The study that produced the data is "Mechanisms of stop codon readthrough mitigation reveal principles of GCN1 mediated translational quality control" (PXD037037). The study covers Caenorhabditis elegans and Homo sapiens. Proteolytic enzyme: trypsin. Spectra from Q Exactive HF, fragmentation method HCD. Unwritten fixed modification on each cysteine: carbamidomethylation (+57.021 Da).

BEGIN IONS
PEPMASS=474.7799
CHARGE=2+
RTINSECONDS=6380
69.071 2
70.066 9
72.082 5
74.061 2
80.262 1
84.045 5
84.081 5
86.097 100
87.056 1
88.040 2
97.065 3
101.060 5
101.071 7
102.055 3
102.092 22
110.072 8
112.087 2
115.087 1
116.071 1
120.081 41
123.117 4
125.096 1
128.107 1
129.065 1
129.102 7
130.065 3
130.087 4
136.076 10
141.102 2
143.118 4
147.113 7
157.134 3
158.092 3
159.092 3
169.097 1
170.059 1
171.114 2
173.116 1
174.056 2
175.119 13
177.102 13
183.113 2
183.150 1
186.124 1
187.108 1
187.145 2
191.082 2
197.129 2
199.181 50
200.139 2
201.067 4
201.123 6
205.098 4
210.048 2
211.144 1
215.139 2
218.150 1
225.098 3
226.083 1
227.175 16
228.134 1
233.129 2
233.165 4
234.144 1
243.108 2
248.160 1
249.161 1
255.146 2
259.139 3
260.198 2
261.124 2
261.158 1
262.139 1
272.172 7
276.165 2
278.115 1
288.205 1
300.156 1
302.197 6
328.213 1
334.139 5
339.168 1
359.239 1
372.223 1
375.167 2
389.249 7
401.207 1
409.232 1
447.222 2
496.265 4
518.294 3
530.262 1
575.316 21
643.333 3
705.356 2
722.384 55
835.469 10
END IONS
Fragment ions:
  175.119 y1
  276.165 y2
  389.249 y3
  518.294 y4
  575.316 y5
  722.384 y6
  835.469 y7
  227.175 b2
  158.092 y1-NH3
  259.139 y2-NH3
  372.223 y3-NH3
  705.356 y6-NH3
  409.232 y7-H2O++
  199.181 a2
  177.102 int(FG-CO)
  187.145 int(LT-CO)
  197.129 int(LT-H2O)
  205.098 int(FG)
  215.139 int(LT)
  233.165 int(LF-CO)
  261.158 int(LF)
  300.156 int(GEL)
  334.139 int(FGE)
  401.207 int(GELT)
  447.222 int(LFGE)
  74.061 imm. T
  84.045 imm. E-H2O
  86.097 imm. L/I
  102.055 imm. E
  112.087 imm. R-NH3
  120.081 imm. F
ID: ILFGELTR
Probability: 0.99
Modified residues: none; Chemical formula: C44H73N11O12; Monoisotopic mass: 947.5440 Da; Explained intensity: 65%; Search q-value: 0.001; Protein: Complex I-49kD (nduf-2.2, Q22800); Protein positions: 183-190; Taxon: Caenorhabditis elegans; Neutral mass: 947.545 Da